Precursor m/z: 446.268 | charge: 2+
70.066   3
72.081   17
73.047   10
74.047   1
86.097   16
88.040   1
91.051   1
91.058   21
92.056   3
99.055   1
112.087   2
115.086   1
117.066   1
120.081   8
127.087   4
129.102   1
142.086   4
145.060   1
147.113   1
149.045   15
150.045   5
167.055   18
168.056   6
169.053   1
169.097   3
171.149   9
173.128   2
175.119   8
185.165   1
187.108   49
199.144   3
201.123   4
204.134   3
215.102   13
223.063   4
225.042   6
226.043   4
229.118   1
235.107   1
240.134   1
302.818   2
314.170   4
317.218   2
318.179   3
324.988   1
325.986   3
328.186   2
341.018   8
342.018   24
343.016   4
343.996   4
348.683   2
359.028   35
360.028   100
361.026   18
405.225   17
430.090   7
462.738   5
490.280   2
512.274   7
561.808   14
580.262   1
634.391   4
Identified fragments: 147.113 (y1) | 204.134 (y2) | 317.218 (y3) | 634.391 (y6) | 145.060 (b2) | 129.102 (y1-H2O) | 187.108 (y2-NH3) | 240.134 (b3-H2O) | 117.066 (a2) | 86.097 (L/I immonium) | 120.081 (F immonium)
Possible identities:
* GSIGFLLGK (confidence 0.98)
Molecular formula: C42H70N10O11; Backbone bonds with an ion: 5 of 8; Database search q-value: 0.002; Protein match: Angiomotin-like protein 1 (Amotl1, Q9D4H4); Neutral mass: 890.521 Da; Order taken from the database: G1-S2, G4-L6

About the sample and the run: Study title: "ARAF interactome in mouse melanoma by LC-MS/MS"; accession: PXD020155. Sample from Mus musculus. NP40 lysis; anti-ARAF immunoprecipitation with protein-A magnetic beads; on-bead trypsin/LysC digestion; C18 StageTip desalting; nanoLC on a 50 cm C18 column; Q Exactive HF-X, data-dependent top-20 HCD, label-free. Recorded for this sample: strain: NRAS-mutated mouse melanoma cells; material: cultured melanoma cells; medium: HAM F-12 with 10% fetal bovine serum; extract: anti-ARAF immunoprecipitation, on-bead tryptic digest. Protein digestion was performed with trypsin. Measured on Q Exactive HF-X (HCD).